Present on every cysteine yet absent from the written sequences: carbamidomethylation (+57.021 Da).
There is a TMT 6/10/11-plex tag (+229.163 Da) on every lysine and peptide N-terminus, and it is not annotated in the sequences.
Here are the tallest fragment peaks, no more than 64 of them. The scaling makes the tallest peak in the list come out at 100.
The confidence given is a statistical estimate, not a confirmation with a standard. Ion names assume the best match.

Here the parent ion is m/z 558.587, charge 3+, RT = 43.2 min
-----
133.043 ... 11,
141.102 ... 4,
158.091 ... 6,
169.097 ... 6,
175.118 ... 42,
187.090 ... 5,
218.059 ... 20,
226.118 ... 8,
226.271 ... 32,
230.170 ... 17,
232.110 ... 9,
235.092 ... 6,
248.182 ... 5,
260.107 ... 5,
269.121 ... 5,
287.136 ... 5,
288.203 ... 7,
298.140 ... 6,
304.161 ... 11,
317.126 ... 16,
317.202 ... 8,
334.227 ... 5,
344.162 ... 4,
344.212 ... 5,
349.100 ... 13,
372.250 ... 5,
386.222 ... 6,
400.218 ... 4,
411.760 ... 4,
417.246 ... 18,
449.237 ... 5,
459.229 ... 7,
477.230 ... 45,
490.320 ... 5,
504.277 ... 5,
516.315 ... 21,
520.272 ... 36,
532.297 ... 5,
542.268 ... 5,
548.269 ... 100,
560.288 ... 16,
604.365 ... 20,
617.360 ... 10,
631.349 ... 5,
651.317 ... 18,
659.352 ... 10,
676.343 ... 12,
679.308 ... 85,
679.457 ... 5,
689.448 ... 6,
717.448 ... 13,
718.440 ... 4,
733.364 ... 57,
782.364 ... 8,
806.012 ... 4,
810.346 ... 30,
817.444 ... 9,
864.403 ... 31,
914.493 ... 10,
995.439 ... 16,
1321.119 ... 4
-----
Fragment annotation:
ion	m/z
Imm-C(cam)	133.043
y1-NH3+	158.091
y1+	175.118
internal-GC	218.059
tag ion	230.170
internal-CV-CO	232.110
internal-CV	260.107
y2-NH3+	287.136
y2+	304.161
internal-GCV	317.126
b1+	317.202
internal-MGC	349.100
y3-NH3+	400.218
y3+	417.246
a2+	449.237
b2+	477.230
y4+	516.315
a3+	520.272
b3+	548.269
a4+	651.317
y5+	676.343
b4+	679.308
y6+	733.364
b5+	810.346
y7+	864.403
y8+	995.439
First choice: SCAMMMGCVIER (prob. 99%)
Mods: only the fixed ones
Theoretical neutral mass: 1672.7430 Da
Intensity explained: 71%
Backbone bonds with an ion: 11 of 11
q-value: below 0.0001
Source protein: Large ribosomal subunit protein mL39 (MRPL39, Q9NYK5)
Species: Homo sapiens
Observed mass: 1672.739 Da

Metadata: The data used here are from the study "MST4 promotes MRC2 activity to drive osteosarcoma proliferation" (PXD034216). The biological material was derived from Homo sapiens. Sample details: strain: SaOS-2; material: osteosarcoma cells; tmt mix: MST4 overexpression and empty vector control, three replicates each. The digest was prepared with trypsin. Acquisition details: instrument Orbitrap Fusion, fragmentation HCD.